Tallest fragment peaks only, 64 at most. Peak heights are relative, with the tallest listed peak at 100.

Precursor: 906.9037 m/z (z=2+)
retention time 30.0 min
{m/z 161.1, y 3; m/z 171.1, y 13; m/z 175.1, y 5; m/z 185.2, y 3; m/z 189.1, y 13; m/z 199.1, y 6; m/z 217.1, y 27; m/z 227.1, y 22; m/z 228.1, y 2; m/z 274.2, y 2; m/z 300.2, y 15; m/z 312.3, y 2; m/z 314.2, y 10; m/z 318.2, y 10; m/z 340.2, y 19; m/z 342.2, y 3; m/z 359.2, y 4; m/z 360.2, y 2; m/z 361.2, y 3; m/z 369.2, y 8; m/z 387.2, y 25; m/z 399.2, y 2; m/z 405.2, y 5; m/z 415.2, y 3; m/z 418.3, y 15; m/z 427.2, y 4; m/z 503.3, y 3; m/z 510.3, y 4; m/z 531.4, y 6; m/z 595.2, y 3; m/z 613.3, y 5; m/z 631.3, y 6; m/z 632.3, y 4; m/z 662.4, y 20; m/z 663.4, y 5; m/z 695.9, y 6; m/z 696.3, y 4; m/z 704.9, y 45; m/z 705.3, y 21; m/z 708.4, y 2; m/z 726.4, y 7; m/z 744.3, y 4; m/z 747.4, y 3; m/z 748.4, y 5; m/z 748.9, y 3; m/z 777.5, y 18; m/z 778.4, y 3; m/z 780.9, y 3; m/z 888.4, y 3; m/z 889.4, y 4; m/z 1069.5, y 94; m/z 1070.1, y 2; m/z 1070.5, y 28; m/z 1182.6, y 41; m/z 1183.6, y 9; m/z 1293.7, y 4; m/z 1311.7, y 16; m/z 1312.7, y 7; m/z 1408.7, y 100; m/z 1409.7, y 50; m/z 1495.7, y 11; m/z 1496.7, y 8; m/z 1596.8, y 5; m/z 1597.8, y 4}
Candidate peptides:
- SETSPEIYEDMINER 99%
Modifications: none | Precursor mass error: +2.5 ppm | Share of listed intensity explained: 76% | Bonds covered: 11 of 14 | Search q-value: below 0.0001 | Neutral mass: 1811.793 Da
Identified fragments: y1 = 175.1; a2 = 189.1; b2-18 = 199.1; b2 = 217.1; b3-18 = 300.2; b3 = 318.2; b4-18 = 387.2; b4 = 405.2; y3 = 418.3; y4 = 531.4; b6-18 = 613.3; b6 = 631.3; y5 = 662.4; y5 isotope = 663.4; y11-18^2+ = 695.9; y11^2+ = 704.9; b7-18 = 726.4; b7 = 744.3; y12^2+ = 748.4; y6 = 777.5; y6 isotope = 778.4; y7-18 = 888.4; y8 = 1069.5; y9 = 1182.6; y9 isotope = 1183.6; y10-18 = 1293.7; y10 = 1311.7; y10 isotope = 1312.7; y11 = 1408.7; y11 isotope = 1409.7; y12 = 1495.7; y12 isotope = 1496.7; y13 = 1596.8; y13 isotope = 1597.8

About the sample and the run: The sample originates from Nitrosopumilus maritimus SCM1. Sample conditions: strain: SCM1; material: whole cells; medium: trace metal clean medium with 1 mM ammonia. Digested with trypsin. Mass spectrometer: Orbitrap Fusion. Fragment masses are of low resolution, good to about 0.5 m/z.